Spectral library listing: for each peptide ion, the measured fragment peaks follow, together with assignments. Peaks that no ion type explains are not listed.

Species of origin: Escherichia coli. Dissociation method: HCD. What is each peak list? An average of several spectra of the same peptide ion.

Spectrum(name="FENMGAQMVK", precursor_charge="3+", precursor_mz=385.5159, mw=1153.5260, data=[(120.081, 100, "F immonium"), (147.113, 56, "y(1)"), (129.102, 44, "y(1)-H2O"), (277.118, 38, "b(2)"), (391.160, 37, "b(3)"), (130.087, 32, "y(1)-NH3"), (488.257, 21, "y(4)-NH3"), (249.123, 20, "a(2)"), (246.181, 19, "y(2)"), (633.339, 10, "y(6)")])
Confidence: confident

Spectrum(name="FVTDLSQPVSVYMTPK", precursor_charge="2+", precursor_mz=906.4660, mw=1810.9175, data=[(1021.543, 100, "y(9)"), (219.150, 55, "a(2)"), (247.145, 41, "b(2)"), (1236.635, 38, "y(11)"), (244.167, 26, "y(2)"), (463.220, 25, "b(4)"), (639.320, 20, "y(5)"), (330.167, 18, "int. TDL"), (345.215, 15, "y(3)"), (825.421, 13, "y(7)"), (217.083, 13, "int. TD"), (1149.603, 12, "y(10)"), (1132.581, 12, "y(10)-NH3"), (548.311, 11, "a(5)"), (476.255, 10, "y(4)"), (576.306, 10, "b(5)"), (1565.797, 10, "y(14)"), (445.208, 9, "b(4)-H2O"), (348.194, 9, "b(3)"), (417.202, 7, "int. TDLS"), (1349.721, 7, "y(12)"), (1003.531, 7, "y(9)-H2O"), (1464.748, 6, "y(13)"), (383.231, 6, "int. PVSV"), (645.328, 5, "b(6)-H2O"), (147.113, 5, "y(1)"), (129.103, 5, "y(1)-H2O"), (546.290, 5, "int. PVSVY"), (284.162, 5, "int. PVS"), (1219.616, 5, "y(11)-NH3"), (677.335, 5, "int. PVSVYM"), (738.388, 5, "y(6)"), (663.338, 5, "b(6)")])
Confidence: confident

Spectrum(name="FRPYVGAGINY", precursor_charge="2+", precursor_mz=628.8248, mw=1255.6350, data=[(848.443, 100, "b(8)"), (933.532, 81, "a(9)"), (136.076, 76, "Y immonium"), (279.098, 36, "y(2)-NH3"), (287.151, 36, "b(2)-NH3"), (296.125, 28, "y(2)"), (182.081, 26, "y(1)"), (961.528, 25, "b(9)"), (143.118, 21, "int. GI-CO"), (304.177, 21, "b(2)"), (120.081, 20, "F immonium"), (791.423, 19, "b(7)"), (720.385, 18, "b(6)"), (820.449, 17, "a(8)"), (763.425, 16, "a(7)"), (1075.567, 13, "b(10)"), (635.368, 13, "a(5)"), (171.113, 12, "int. GI"), (663.361, 12, "b(5)"), (261.124, 9, "int. PY"), (1047.568, 8, "a(10)"), (233.129, 7, "int. PY-CO"), (424.724, 7, "b(8)²⁺"), (564.293, 7, "b(4)"), (278.115, 6, "y(2)-H2O"), (186.087, 6, "int. GAG"), (396.214, 5, "b(7)²⁺")])
Confidence: confident